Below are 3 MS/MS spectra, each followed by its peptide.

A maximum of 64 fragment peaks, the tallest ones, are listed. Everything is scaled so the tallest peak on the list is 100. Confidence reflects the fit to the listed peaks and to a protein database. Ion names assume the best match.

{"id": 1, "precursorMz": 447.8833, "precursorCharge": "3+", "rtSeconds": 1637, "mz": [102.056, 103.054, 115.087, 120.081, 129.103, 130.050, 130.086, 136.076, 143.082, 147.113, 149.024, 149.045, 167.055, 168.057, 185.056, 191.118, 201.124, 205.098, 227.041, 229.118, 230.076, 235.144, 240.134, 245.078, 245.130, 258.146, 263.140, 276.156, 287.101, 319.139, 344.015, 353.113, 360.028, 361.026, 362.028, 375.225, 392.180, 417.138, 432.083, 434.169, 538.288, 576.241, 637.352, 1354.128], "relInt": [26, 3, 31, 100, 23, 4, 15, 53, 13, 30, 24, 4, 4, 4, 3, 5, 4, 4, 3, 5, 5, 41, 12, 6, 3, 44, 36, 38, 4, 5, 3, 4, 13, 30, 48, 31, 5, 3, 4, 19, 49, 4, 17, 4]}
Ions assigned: 147.113 [y1 +K]; 276.156 [y2 +E]; 375.225 [y3 +V]; 538.288 [y4 +Y]; 637.352 [y5 +V]; 143.082 [b2 +AA]; 576.241 [b6]; 129.103 [y1-H2O]; 130.086 [y1-NH3]; 258.146 [y2-H2O]; 115.087 [a2]; 201.124 [int(EV-CO)]; 205.098 [int(FG)]; 229.118 [int(EV)]; 230.076 [int(ND)]; 235.144 [int(VY-CO)]; 245.078 [int(DE)]; 263.140 [int(VY)]; 287.101 [int(GND)]; 319.139 [int(FGN)]; 392.180 [int(EVY)]; 434.169 [int(FGND)]; 102.056 [E immonium]; 120.081 [F immonium]; 136.076 [Y immonium]
Putative peptide: AAFGNDEVYVEK (prob. 99%)

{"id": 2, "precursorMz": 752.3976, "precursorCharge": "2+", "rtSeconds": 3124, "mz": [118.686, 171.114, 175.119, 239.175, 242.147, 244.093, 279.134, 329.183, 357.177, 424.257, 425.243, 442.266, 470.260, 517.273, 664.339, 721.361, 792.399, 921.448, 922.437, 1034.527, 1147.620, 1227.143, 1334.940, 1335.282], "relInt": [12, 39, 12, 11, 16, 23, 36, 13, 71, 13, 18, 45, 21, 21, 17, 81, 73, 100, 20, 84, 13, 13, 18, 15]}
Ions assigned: 175.119 [y1 +R]; 517.273 [y5]; 664.339 [y6 +F]; 721.361 [y7 +G]; 792.399 [y8 +A]; 921.448 [y9 +E]; 1034.527 [y10 +I]; 1147.620 [y11 +I]; 171.114 [b2 +LG]; 242.147 [b3 +A]; 357.177 [b4 +D]; 470.260 [b5 +I]; 329.183 [a4]; 442.266 [a5]; 244.093 [int(GAD)]
Putative peptide: LGADIIEAGFPASSR (prob. 99%)

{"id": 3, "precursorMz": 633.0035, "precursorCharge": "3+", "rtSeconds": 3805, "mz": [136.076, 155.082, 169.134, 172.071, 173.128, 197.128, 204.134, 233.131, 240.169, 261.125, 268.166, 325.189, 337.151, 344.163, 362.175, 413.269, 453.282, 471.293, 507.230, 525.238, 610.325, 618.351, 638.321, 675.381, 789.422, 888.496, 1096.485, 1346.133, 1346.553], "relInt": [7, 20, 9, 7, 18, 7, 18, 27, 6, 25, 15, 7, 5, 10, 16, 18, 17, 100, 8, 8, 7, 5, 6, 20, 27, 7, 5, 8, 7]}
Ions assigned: 204.134 [y2 +GK]; 471.293 [y5 +PGI]; 618.351 [y6 +F]; 675.381 [y7 +G]; 789.422 [y8 +N]; 888.496 [y9 +V]; 261.125 [b2 +M[Oxidation]L]; 362.175 [b3 +T]; 525.238 [b4 +Y]; 638.321 [b5 +I]; 197.128 [b2-CH4SO]; 344.163 [b3-H2O]; 507.230 [b4-H2O]; 233.131 [a2]; 610.325 [a5]; 155.082 [int(PG)]; 172.071 [int(GN)]; 268.166 [int(PGI)]; 325.189 [int(PGIG)]; 136.076 [Y immonium]
Putative peptide: M[Oxidation]LTYIGNVTVNGFPGIGK (prob. 99%)

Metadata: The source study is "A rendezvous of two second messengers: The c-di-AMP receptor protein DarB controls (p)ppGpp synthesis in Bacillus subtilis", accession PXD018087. The sample material stems from Bacillus subtilis subsp. subtilis str. 168. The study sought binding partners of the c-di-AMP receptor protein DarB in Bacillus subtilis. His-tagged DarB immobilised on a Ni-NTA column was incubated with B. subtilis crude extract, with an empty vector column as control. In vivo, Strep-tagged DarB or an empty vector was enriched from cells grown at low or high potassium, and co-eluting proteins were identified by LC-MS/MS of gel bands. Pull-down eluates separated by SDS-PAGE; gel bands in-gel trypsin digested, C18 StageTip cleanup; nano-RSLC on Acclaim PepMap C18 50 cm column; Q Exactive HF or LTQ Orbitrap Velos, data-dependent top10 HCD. Recorded for this sample: strain: 168; material: affinity pull-down eluate; extract: SDS-PAGE gel band, in-gel trypsin digest. Proteolysis: trypsin. The fragmentation method was HCD.